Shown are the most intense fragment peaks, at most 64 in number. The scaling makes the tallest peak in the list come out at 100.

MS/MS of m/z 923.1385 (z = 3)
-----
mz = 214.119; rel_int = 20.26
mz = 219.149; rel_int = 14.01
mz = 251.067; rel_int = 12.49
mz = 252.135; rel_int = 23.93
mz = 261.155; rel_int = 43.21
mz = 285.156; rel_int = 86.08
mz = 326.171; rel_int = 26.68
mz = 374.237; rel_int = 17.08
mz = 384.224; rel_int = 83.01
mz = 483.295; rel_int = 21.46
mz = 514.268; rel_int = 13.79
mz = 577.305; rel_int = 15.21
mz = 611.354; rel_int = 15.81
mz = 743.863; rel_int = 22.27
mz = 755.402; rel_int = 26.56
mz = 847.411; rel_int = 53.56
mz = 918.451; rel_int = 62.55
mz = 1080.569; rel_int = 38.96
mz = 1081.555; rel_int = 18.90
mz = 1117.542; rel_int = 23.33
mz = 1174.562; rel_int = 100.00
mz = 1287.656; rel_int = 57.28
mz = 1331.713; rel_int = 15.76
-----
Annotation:
214.119,b2
261.155,y2
285.156,b3
326.171,int. PLD
374.237,y3
384.224,b4
483.295,b5
514.268,int. PATMI
611.354,b6
755.402,b8
847.411,y7
918.451,y8
1080.569,b11
1117.542,y10
1174.562,y11
1287.656,y12
1331.713,b14-H2O
Candidate peptides:
#1 VNAVVQGSPLDPATMIGAQASEEQLNK | 0.99
Modified residues: none; Matched intensity: 87%; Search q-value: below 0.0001; Protein's organism: Caulobacter vibrioides; Neutral mass: 2766.394 Da; Residues whose order the peaks leave open: V1-N2, G7-S8, P9-D11, P12-M15, A18-Q19, S21-Q24, N26-K27

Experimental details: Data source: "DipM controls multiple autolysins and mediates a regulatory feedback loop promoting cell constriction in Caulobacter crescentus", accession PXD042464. Sampled organism(s): Caulobacter vibrioides. Sample details: strain: NA1000 derivative; material: cells; extract: anti-FLAG co-immunoprecipitation after formaldehyde crosslinking. Proteolytic enzyme: trypsin. MS2 spectra: HCD, acquired on Q Exactive Plus.